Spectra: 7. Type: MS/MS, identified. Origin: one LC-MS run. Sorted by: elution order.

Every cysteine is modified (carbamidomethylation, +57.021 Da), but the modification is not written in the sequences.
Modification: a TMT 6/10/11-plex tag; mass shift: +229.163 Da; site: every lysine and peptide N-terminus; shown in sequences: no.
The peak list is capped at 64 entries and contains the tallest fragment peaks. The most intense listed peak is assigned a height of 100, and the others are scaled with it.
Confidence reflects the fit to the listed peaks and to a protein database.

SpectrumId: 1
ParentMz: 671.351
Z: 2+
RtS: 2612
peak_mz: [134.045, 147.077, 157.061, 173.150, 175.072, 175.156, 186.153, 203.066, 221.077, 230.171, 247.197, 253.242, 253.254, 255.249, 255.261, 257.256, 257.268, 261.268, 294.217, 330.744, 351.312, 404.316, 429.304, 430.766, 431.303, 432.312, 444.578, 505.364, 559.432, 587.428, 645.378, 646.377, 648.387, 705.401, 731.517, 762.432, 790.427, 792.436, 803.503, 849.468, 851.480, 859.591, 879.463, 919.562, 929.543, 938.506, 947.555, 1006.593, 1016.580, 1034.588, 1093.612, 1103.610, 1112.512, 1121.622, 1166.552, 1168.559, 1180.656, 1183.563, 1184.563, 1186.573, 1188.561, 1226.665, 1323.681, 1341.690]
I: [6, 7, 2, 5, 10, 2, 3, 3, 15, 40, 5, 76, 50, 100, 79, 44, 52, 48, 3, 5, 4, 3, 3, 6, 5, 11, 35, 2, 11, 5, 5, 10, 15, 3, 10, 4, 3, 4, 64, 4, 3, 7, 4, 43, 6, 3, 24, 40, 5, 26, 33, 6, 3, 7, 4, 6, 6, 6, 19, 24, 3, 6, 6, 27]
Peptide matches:
  KTDGSSSSD, very strong
Peak identities: b(3) = 803.503, a(5) = 919.562, intact tag = 230.171, a(6) = 1006.593, p = 1341.690, b(6) = 1034.588, b(5) = 947.555, y(2) = 221.077, a(1) = 559.432, b(7) = 1121.622, b(7)-H2O = 1103.610, b(5)-H2O = 929.543, y(1) = 134.045, b(4)++ = 430.766, b(6)-H2O = 1016.580, b(1) = 587.428, y(2)-H2O = 203.066

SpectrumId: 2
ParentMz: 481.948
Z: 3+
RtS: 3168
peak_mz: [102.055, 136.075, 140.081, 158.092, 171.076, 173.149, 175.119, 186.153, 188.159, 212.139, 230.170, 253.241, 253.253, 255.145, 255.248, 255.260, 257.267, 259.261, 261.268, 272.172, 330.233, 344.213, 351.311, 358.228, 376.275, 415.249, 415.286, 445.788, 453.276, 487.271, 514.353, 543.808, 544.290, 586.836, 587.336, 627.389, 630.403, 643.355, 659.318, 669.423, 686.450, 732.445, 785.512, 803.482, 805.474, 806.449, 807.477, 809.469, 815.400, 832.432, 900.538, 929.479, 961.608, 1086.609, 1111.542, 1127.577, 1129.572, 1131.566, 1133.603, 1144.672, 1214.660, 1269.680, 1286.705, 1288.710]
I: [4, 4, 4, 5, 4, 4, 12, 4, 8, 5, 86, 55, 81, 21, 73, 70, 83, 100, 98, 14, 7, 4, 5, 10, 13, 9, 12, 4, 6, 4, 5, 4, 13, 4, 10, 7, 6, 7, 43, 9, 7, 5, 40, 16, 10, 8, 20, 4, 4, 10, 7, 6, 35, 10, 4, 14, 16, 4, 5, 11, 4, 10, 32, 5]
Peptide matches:
  QGEDVGKPR, very strong
Peak identities: intact tag = 230.170, b(4) = 659.318, y(5) = 785.512, y(2)-NH3 = 255.145, y(2) = 272.172, b(3) = 544.290, y(1) = 175.119, y(8) = 1086.609, b(1) = 358.228, y(4)-NH3 = 669.423, b(2) = 415.249, a(1) = 330.233, y(6) = 900.538, y(4) = 686.450, y(1)-NH3 = 158.092, b(7)++ = 586.836, b(6) = 815.400, y(8)++ = 543.808, immonium E = 102.055

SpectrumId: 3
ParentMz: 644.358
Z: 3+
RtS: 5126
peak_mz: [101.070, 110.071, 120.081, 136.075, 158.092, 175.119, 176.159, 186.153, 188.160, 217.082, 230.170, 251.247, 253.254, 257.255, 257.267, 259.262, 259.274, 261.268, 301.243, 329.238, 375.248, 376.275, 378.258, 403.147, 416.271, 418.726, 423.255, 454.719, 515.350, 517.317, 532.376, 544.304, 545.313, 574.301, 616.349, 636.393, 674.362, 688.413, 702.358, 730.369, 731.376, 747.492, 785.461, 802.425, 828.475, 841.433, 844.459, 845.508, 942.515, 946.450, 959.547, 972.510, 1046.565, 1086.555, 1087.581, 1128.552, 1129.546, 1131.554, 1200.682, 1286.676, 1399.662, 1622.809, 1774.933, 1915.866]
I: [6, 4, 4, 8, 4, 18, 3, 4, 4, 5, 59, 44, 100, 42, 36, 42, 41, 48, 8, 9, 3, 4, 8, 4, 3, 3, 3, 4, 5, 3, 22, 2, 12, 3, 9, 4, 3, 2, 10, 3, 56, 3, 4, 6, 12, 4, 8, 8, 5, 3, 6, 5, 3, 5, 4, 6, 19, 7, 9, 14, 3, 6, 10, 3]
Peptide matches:
  VSEADLQNPTDKR, very strong
Peak identities: intact tag = 230.170, b(5) = 731.376, y(2) = 532.376, y(1) = 175.119, b(3) = 545.313, y(5)-NH3 = 828.475, b(1) = 329.238, y(8) = 1200.682, b(4) = 616.349, b(6) = 844.459, a(1) = 301.243, y(5) = 845.508, y(6) = 959.547, immonium Q = 101.070, y(2)-NH3 = 515.350, y(6)-NH3 = 942.515, b(8) = 1086.555, b(7) = 972.510, SEAD internal = 403.147, y(1)-NH3 = 158.092, b(2) = 416.271, a(3) = 517.317, y(5)++ = 423.255, y(7)++ = 544.304

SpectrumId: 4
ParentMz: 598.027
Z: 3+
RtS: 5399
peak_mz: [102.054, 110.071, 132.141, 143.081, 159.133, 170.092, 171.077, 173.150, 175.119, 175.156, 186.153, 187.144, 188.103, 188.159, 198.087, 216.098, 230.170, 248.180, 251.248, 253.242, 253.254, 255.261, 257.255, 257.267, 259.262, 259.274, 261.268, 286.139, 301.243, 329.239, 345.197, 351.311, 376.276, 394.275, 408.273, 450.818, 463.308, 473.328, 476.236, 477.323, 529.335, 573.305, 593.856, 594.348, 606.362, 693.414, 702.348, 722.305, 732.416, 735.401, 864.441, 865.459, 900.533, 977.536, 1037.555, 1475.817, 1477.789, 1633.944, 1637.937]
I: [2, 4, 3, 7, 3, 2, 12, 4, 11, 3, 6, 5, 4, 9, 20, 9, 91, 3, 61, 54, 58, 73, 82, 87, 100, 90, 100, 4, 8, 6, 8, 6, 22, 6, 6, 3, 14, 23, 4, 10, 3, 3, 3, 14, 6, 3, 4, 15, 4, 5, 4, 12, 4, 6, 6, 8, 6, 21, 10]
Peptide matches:
  VKELEEETK, strong
Peak identities: intact tag = 230.170, y(1) = 376.276, y(2) = 477.323, a(1) = 301.243, b(3)++ = 408.273, y(6) = 977.536, b(1) = 329.239, y(3) = 606.362, y(4) = 735.401, y(8)++ = 732.416, y(5) = 864.441, b(5)++ = 529.335, b(6)++ = 593.856, immonium E = 102.054

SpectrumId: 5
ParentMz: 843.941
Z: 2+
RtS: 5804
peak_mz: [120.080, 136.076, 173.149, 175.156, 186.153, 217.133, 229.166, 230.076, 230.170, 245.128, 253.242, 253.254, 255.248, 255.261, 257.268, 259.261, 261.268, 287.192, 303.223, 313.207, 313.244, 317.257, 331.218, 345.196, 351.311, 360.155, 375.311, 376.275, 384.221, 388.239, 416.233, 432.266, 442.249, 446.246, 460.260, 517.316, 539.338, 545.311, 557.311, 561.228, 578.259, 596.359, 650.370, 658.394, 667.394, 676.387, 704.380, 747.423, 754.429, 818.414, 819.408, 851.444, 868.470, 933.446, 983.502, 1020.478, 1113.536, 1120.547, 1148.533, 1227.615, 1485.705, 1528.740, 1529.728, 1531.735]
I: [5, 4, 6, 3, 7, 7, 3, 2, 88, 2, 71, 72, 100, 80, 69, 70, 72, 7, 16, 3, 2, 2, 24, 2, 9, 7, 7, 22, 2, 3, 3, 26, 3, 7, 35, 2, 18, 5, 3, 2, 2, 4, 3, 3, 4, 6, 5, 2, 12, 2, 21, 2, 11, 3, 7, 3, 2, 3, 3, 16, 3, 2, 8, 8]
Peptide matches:
  TEPFDNSQYK, very strong
Peak identities: intact tag = 230.170, b(2) = 460.260, a(2) = 432.266, b(1) = 331.218, y(1) = 376.275, b(5) = 819.408, y(2) = 539.338, a(1) = 303.223, y(8) = 1227.615, y(4) = 754.429, y(5) = 868.470, y(6) = 983.502, PFD internal = 360.155, a(4) = 676.387, b(4) = 704.380, immonium F = 120.080, y(3) = 667.394, immonium Y = 136.076, b(2)-H2O = 442.249, b(6) = 933.446, b(8) = 1148.533, b(3) = 557.311, b(7) = 1020.478, y(3)-NH3 = 650.370, a(8) = 1120.547, y(5)-NH3 = 851.444, PFDNS internal = 561.228, y(7)-NH3 = 1113.536

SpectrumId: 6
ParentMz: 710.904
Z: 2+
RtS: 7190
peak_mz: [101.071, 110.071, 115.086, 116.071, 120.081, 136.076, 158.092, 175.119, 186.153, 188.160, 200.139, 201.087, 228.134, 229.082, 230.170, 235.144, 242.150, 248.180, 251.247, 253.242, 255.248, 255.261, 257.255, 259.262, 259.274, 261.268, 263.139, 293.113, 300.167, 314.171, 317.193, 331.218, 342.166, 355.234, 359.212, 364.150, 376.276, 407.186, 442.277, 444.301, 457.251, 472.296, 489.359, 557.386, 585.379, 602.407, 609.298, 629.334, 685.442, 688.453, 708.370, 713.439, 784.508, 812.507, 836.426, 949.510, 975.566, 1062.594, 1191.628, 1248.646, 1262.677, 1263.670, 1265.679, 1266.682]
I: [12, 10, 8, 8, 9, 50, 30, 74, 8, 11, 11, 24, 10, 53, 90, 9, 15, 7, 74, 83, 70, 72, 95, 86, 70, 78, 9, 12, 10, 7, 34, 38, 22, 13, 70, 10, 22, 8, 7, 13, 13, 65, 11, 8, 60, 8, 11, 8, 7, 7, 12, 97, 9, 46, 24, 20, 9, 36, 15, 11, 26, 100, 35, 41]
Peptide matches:
  ELIQVYEAAR, very strong
Peak identities: b(4) = 713.439, intact tag = 230.170, y(1) = 175.119, b(1) = 359.212, b(2) = 472.296, b(3) = 585.379, immonium Y = 136.076, b(5) = 812.507, a(1) = 331.218, y(9) = 1062.594, y(3) = 317.193, y(1)-NH3 = 158.092, y(7) = 836.426, y(8) = 949.510, a(2) = 444.301, LIQ internal = 355.234, y(6) = 708.370, immonium Q = 101.071, y(5) = 609.298, YEA internal = 364.150, y(3)-NH3 = 300.167, a(5) = 784.508, b(6) = 975.566, a(3) = 557.386, a(4) = 685.442

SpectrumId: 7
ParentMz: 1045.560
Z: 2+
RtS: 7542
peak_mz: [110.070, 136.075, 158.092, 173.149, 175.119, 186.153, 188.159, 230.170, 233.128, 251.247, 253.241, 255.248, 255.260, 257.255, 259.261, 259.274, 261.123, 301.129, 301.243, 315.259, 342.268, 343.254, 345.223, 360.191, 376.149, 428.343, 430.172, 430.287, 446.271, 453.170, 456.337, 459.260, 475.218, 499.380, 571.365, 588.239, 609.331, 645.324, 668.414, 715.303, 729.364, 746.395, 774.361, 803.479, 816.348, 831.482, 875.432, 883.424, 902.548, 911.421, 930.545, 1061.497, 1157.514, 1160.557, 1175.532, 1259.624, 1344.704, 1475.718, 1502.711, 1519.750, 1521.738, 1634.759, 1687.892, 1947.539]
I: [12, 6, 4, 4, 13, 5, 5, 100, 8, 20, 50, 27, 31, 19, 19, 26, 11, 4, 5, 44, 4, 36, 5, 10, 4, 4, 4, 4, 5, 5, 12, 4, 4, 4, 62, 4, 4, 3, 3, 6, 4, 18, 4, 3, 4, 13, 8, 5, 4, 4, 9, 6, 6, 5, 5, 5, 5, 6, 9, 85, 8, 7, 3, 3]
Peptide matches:
  ILDPYVVGEEHYTVAR, very strong
Peak identities: intact tag = 230.170, y(13) = 1519.750, b(3) = 571.365, a(1) = 315.259, b(1) = 343.254, y(6) = 746.395, y(1) = 175.119, b(5) = 831.482, immonium H = 110.070, b(2) = 456.337, PY internal = 261.123, PYV internal = 360.191, b(6) = 930.545, y(13)-NH3 = 1502.711, PY-CO internal = 233.128, y(7) = 875.432, y(14) = 1634.759, immonium Y = 136.075, y(9) = 1061.497, y(10) = 1160.557, y(4) = 446.271, y(11) = 1259.624, GEEH internal = 453.170, y(3) = 345.223, b(10) = 1344.704, y(1)-NH3 = 158.092, DPY internal = 376.149, a(2) = 428.343, y(5) = 609.331, DPYV internal = 475.218, HY internal = 301.129, a(6) = 902.548, PYVV internal = 459.260, EHY internal = 430.172, y(6)-NH3 = 729.364, a(5) = 803.479, PYVVGE internal = 645.324, b(4) = 668.414

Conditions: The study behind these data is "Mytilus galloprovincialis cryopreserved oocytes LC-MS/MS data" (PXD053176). Organism: Mytilus galloprovincialis. Conditions of this sample: material: oocytes; multiplexed conditions: seawater control, DMSO 1.5 M, ethylene glycol 1.5 M, each cryoprotectant with flash freezing or monitored slow freezing; fraction: 3. The protein sample was treated with trypsin for digestion. Instrument for these spectra: LTQ Orbitrap Elite.